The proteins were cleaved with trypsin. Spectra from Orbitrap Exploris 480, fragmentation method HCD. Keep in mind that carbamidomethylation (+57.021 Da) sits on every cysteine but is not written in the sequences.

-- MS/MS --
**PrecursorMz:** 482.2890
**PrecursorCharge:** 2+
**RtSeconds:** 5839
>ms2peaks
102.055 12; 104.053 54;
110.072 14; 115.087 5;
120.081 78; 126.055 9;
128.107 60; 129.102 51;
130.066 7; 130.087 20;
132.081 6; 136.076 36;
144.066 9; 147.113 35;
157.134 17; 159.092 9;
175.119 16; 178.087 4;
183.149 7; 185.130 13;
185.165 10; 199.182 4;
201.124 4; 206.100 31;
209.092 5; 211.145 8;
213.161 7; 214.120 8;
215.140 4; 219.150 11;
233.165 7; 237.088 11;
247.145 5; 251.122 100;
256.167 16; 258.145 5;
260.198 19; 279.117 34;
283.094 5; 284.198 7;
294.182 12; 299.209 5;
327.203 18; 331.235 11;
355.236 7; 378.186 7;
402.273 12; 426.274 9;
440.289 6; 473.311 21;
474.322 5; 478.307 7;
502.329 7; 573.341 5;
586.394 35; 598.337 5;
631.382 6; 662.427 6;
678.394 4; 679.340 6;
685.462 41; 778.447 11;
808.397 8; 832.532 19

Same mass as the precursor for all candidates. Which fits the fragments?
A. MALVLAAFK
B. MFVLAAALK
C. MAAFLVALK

B, which is MFVLAAALK. Matching the b and y ions to the spectrum gives 3 for A, 10 for B and 4 for C.

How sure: firm
Peak assignments:
104.053 Imm-M
120.081 Imm-F
129.102 y1-H2O
130.087 y1-NH3
147.113 y1
157.134 int(LA-CO)
185.130 int(LA)
185.165 int(VL-CO)
213.161 int(VL)
214.120 int(AAA)
219.150 int(FV-CO)
247.145 int(FV)
251.122 a2
256.167 int(LAA)
260.198 y2
279.117 b2
284.198 int(VLA)
327.203 int(LAAA)
331.235 y3
355.236 int(VLAA)
378.186 b3
402.273 y4
473.311 y5
586.394 y6
685.462 y7
832.532 y8